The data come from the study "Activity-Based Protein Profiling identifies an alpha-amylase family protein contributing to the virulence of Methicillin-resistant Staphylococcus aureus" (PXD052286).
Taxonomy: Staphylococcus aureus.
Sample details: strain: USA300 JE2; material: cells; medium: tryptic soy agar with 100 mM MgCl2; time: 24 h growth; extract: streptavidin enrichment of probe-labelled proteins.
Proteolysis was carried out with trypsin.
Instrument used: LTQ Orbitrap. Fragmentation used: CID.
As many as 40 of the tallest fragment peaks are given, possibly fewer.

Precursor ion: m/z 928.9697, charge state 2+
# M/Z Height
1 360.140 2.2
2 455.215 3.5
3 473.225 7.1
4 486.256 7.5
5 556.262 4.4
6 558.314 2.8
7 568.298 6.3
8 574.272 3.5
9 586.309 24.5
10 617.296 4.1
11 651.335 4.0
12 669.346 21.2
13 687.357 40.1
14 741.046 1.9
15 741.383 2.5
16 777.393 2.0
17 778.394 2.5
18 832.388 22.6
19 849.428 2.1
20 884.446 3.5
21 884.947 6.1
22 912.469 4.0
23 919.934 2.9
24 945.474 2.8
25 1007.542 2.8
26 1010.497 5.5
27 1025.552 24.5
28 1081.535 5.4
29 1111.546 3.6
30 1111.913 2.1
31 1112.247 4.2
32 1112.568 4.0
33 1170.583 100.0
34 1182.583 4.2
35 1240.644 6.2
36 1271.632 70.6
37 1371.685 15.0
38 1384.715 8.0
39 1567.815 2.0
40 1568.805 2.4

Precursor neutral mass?
1855.925 Da; that is (m/z − 1.00728) times 2.

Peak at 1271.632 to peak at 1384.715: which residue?
Subtraction gives 113.083, which matches the residue mass of leucine or isoleucine (L/I) (113.084).

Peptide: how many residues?
Length: 17 residues.

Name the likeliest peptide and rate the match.
ETEIITPQISQMPVEAA
Assignment confidence: confident

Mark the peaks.
360.140: b3, 455.215: b4-H2O, 473.225: b4, 486.256: y5, 558.314: a5, 568.298: b5-H2O, 586.309: b5, 617.296: y6, 669.346: b6-H2O, 687.357: b6, 832.388: y8, 912.469: b8, 945.474: y9, 1007.542: b9-H2O, 1025.552: b9, 1170.583: y11, 1240.644: b11, 1271.632: y12, 1371.685: b12, 1384.715: y13, 1567.815: b14